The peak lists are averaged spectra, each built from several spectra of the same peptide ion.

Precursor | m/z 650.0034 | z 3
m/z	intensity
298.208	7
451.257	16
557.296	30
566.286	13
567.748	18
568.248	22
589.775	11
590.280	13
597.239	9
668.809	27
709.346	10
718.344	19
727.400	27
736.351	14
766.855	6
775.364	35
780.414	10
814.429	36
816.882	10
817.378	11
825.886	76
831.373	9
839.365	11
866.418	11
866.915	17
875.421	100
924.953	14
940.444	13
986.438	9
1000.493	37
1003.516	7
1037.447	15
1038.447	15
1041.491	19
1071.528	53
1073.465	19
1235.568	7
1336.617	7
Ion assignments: 298.208: b3, 451.257: y3, 566.286: y4, 589.775: y9^2, 590.280: y9^2 iso1, 668.809: y11^2, 718.344: y12^2, 766.855: y13-NH3^2, 775.364: y13^2, 780.414: y6, 816.882: y14-H2O^2, 817.378: y14-NH3^2, 825.886: y14^2, 866.418: y15-H2O^2, 866.915: y15-NH3^2, 875.421: y15^2, 924.953: y16^2, 940.444: y7, 1041.491: y8, 1235.568: y10, 1336.617: y11
Candidate sequences:
* VVVTNVTGHTC(+57.02)TIDIYR | 0.99
Modified residues: carbamidomethylation on C11 | Calculated mass: 1946.9884 Da | Residues whose order the peaks leave open: T12-I13, I15-R17

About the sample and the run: Organism: Zea mays. Ion dissociation was performed by CID.